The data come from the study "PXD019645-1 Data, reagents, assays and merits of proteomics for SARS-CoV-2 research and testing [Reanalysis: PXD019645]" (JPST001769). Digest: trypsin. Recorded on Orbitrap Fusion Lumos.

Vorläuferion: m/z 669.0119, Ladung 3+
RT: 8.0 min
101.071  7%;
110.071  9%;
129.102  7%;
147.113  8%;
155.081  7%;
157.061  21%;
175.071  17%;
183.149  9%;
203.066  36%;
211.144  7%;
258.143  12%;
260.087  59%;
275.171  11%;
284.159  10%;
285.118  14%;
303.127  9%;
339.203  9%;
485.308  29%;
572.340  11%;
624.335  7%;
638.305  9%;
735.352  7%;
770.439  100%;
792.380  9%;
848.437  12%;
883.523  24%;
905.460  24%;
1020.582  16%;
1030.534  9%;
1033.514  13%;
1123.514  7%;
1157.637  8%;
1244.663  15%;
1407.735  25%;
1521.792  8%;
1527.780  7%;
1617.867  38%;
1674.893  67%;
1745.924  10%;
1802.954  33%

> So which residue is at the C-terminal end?
Lysine, written K.

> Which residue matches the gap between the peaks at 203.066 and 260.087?
The peaks are 57.021 apart, matching glycine (G) with residue mass 57.021.

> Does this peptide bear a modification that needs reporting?
The answer is no.

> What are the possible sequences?
1. SDGAGPLYSHHLPTSPLQK - 99%

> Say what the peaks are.
770.439 (y7), 1674.893 (y15), 260.087 (b3), 1617.867 (y14), 203.066 (b2), 1802.954 (y17), 485.308 (y4), 1407.735 (y12), 883.523 (y8), 175.071 (a2), 1020.582 (y9), 1244.663 (y11), 258.143 (y2-NH3), 572.340 (y5), 275.171 (y2), 1745.924 (y16), 339.203 (PLQ internal), 183.149 (PL-CO internal), 110.071 (H immonium), 147.113 (y1), 1157.637 (y10), 211.144 (PL internal), 129.102 (y1-H2O), 624.335 (PTSPLQ internal), 155.081 (GP internal), 735.352 (PLYSHH internal), 101.071 (Q immonium)

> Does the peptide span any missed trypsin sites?
It has none.

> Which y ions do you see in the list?
y1, y2, y4, y5, y7, y8, y9, y10, y11, y12, y14, y15, y16 and y17.

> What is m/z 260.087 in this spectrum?
m/z 260.087 is labelled b3, which refers to the first 3 residues (SDG), charge 1+.

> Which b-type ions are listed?
b2 and b3.